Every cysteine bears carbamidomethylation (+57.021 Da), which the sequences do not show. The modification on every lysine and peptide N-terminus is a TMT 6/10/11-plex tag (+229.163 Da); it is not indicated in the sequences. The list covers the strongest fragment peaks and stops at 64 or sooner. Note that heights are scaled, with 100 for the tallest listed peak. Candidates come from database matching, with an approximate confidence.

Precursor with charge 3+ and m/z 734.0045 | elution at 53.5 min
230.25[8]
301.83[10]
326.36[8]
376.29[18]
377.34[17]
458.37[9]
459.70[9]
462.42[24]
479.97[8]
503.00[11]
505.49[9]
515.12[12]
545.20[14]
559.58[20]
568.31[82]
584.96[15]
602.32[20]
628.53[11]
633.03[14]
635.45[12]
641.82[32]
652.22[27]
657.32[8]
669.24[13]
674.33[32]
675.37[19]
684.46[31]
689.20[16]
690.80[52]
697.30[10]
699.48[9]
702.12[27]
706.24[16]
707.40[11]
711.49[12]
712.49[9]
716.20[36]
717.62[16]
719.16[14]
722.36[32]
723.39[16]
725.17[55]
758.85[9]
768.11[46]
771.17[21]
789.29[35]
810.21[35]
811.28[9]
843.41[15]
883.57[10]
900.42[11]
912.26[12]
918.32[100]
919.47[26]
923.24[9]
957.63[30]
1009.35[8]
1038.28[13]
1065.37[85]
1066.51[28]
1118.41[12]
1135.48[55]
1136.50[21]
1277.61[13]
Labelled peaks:
* 462.42 = y8++
* 515.12 = y4
* 545.20 = b3
* 568.31 = y10++
* 641.82 = y11++
* 652.22 = y5
* 674.33 = b4
* 675.37 = b4 13C
* 684.46 = b16+++
* 706.24 = y12++
* 789.29 = b5
* 810.21 = y7
* 811.28 = y7 13C
* 843.41 = b13++
* 900.42 = b14++ or b6-H2O
* 912.26 = y16++
* 918.32 = b6
* 919.47 = b6 13C
* 923.24 = y8
* 957.63 = b15++
* 1038.28 = y9
* 1065.37 = b7
* 1066.51 = b7 13C
* 1118.41 = y10-NH3
* 1135.48 = y10
* 1136.50 = y10 13C
* 1277.61 = b9
Candidates, best first:
1. FPAEDEFPDLSAHNNHM 99%
Modifications: only the fixed ones
Backbone bonds with an ion: 13 of 16
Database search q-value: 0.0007
Neutral mass: 2198.992 Da
Residues whose order the peaks leave open: P2-A3, S11-A12

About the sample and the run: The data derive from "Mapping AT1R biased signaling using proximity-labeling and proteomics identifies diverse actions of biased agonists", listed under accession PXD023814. The material is from Homo sapiens. Sample conditions: material: cells (streptavidin-enriched proximity-labeled proteins); genotype: doxycycline-inducible AT1R-APEX overexpression; extract: biotin-streptavidin enrichment; method: TMT multiplexed labeling, Orbitrap. Protein cleavage by trypsin. Ions fragmented via CID. Fragment masses are of low resolution, good to about 0.5 m/z.